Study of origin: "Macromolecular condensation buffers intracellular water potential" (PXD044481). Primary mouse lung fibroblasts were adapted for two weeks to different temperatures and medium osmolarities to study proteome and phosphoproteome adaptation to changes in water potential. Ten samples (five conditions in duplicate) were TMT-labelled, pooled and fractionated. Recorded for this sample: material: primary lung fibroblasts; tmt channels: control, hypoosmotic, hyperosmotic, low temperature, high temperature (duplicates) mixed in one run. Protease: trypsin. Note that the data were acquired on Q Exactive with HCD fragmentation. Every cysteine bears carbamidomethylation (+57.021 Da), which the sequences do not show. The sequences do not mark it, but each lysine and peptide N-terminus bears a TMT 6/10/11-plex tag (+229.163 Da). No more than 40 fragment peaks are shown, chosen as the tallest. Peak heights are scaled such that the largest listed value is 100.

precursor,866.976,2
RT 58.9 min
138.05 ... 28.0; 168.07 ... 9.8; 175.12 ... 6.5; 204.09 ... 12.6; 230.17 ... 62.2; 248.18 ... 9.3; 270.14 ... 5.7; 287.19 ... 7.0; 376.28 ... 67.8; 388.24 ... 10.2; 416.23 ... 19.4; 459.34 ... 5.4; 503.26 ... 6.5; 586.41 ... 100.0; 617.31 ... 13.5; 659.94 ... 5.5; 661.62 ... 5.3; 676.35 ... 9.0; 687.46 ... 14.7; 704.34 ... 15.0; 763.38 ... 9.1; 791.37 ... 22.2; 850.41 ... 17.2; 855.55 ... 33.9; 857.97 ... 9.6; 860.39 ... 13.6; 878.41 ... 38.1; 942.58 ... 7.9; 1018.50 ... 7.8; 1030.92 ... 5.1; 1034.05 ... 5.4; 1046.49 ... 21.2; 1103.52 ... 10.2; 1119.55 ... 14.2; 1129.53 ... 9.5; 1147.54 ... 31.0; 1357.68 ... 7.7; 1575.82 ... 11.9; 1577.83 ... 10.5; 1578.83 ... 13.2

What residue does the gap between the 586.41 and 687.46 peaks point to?
The step is 101.05; threonine (T) has residue mass 101.05 and matches it.

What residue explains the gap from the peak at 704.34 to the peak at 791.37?
Difference 87.03, in line with serine (S) (residue mass 87.03).

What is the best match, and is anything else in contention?
GESNSSSPATPIK
Assignment confidence: 0.99

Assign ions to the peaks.
ion	m/z
whole tag	230.17
internal-PAT	270.14
b1	287.19
y1	376.28
a2	388.24
b2	416.23
b3	503.26
y3	586.41
b4	617.31
a5	676.35
y4	687.46
b5	704.34
a6	763.38
b6	791.37
a7	850.41
y6	855.55
precursor-H2O^2+	857.97
b7-H2O	860.39
b7	878.41
y7	942.58
a9	1018.50
b9	1046.49
a10	1119.55
b10-H2O	1129.53
b10	1147.54
b12	1357.68

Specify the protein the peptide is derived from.
Golgin subfamily A member 3 (Golga3, P55937), residues 1382 to 1394.

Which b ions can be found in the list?
b1, b2, b3, b4, b5, b6, b7, b9, b10 and b12.

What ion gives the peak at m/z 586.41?
That peak, m/z 586.41, is y3: the last 3 residues (PIK), charge 1+.